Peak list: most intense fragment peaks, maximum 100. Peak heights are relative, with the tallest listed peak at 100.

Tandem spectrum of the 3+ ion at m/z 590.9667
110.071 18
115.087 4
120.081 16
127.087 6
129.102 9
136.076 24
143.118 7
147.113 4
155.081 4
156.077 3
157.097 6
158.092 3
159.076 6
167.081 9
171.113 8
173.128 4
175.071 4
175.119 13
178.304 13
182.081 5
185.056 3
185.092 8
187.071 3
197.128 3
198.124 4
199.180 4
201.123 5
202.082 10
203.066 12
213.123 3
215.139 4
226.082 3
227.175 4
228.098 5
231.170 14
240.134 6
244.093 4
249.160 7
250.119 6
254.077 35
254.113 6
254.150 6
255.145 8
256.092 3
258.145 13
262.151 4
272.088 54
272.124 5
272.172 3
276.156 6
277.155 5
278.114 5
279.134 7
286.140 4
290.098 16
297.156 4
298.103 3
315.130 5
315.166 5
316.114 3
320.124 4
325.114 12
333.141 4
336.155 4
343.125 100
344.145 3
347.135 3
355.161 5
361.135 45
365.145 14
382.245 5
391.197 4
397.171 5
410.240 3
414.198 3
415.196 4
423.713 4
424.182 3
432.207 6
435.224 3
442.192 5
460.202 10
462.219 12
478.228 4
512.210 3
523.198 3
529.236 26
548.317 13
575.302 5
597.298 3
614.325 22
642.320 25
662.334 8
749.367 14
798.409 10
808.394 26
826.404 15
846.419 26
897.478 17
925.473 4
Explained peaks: {"147.113": "y1", "276.156": "y2", "462.219": "y4", "575.302": "y5", "662.334": "y6", "749.367": "y7", "846.419": "y8", "423.713": "y8 2+", "415.196": "b3", "529.236": "b4", "642.320": "b5", "826.404": "b7", "925.473": "b8", "129.102": "y1-H2O", "258.145": "y2-H2O", "512.210": "b4-NH3", "808.394": "b7-H2O", "614.325": "a5", "798.409": "a7", "897.478": "a8", "254.113": "int(PSS-H2O)", "272.124": "int(PSS)", "298.103": "int(GEE-H2O)", "316.114": "int(GEE)"}
Interpretation: REENLPSVPSSIGEEK, probability 99%
Molecular formula: C74H123N21O29; Calculated monoisotopic mass: 1769.8796 Da; Mass error: -0.7 ppm; Explained intensity: 28%; Bond coverage: 11 of 15; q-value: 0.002; Source protein: hydroxyacylglutathione hydrolase (O3P69_005610, A0AAW0UA64); Position in protein: 251-266; Taxon: Scylla paramamosain

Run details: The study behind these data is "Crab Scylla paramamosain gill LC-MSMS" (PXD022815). Species of origin: Scylla paramamosain. Label-free proteomics of mud crab gills to study responses to low (5 ppt) and high (33 ppt) salinity compared with 25 ppt control, after 6 hours and 10 days of exposure. Three individuals per group were sampled. The proteins were cleaved with trypsin. The spectra come from Orbitrap Fusion Lumos, and fragmentation was by HCD.